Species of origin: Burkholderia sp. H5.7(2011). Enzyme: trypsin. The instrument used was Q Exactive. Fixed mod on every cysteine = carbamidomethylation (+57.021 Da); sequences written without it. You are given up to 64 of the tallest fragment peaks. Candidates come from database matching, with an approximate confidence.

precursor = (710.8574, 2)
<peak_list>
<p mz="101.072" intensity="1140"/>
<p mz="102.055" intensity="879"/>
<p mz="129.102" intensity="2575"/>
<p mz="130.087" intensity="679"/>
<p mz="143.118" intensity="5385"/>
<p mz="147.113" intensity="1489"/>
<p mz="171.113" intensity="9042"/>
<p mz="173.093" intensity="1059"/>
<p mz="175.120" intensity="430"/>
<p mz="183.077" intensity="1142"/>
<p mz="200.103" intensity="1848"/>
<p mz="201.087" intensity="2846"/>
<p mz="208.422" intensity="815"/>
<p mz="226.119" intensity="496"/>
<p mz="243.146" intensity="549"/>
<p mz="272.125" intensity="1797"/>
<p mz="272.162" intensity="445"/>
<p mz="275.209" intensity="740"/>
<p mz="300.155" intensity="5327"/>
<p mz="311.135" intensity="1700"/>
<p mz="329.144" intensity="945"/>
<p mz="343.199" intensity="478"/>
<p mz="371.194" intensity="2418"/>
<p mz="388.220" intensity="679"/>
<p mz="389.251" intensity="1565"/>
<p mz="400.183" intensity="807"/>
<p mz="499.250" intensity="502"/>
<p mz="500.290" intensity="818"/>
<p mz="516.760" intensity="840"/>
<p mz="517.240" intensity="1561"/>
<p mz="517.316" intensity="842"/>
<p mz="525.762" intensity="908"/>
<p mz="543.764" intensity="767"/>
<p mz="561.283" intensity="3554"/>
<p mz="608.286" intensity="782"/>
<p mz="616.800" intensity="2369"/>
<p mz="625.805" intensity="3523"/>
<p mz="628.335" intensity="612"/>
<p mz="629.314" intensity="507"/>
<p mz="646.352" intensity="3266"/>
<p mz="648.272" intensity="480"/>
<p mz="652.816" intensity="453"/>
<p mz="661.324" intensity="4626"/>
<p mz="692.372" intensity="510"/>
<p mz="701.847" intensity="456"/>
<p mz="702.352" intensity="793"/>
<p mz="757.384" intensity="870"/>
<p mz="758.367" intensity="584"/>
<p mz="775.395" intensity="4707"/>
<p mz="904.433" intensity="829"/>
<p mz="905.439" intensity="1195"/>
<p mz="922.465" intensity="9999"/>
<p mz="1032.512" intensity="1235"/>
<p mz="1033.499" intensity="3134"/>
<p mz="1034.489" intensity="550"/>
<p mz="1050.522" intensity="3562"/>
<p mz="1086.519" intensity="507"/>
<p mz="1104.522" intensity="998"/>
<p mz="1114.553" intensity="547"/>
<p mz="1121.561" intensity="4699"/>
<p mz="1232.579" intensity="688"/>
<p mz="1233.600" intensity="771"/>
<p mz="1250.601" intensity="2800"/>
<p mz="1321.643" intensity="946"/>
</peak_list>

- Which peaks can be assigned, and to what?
  147.113 [y1 +K]; 275.209 [y2 +K]; 389.251 [y3 +N]; 646.352 [y5 +EQ]; 775.395 [y6 +E]; 922.465 [y7 +F]; 1050.522 [y8 +Q]; 525.762 [y8²⁺]; 1121.561 [y9 +A]; 561.283 [y9²⁺]; 1250.601 [y10 +E]; 625.805 [y10²⁺]; 1321.643 [y11 +A]; 661.324 [y11²⁺]; 171.113 [b2 +VA]; 300.155 [b3 +E]; 371.194 [b4 +A]; 499.250 [b5 +Q]; 129.102 [y1-H2O]; 130.087 [y1-NH3]; 757.384 [y6-H2O]; 758.367 [y6-NH3]; 905.439 [y7-NH3]; 1032.512 [y8-H2O]; 1033.499 [y8-NH3]; 516.760 [y8-H2O²⁺]; 616.800 [y10-H2O²⁺]; 652.816 [y11-NH3²⁺]; 143.118 [a2]; 272.162 [a3]; 343.199 [a4]; 701.847 [prec-H2O²⁺]; 173.093 [int(AE-CO)]; 183.077 [int(AE-H2O)]; 200.103 [int(AQ)]; 201.087 [int(AE)]; 243.146 [int(NK)]; 272.125 [int(AEA)]; 311.135 [int(EAQ-H2O)]; 329.144 [int(EAQ)]; 400.183 [int(AEAQ)]; 101.072 [imm Q]; 102.055 [imm E]

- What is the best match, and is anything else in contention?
  VAEAQFEEQNKK (0.99)

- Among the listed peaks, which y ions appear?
  y1, y2, y3, y5, y6, y7, y8, y9, y10 and y11.

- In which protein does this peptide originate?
  Phasin (PHA-granule associated protein) (VL15_23155, A0A0J5WHF0, Burkholderia cepacia), residues 101 to 112; it is shared, with other genes numbering 4.

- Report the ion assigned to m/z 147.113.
  That peak, m/z 147.113, is y1: the last residue (K), charge 1+.

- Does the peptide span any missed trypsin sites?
  The number of missed sites is 1: after K11.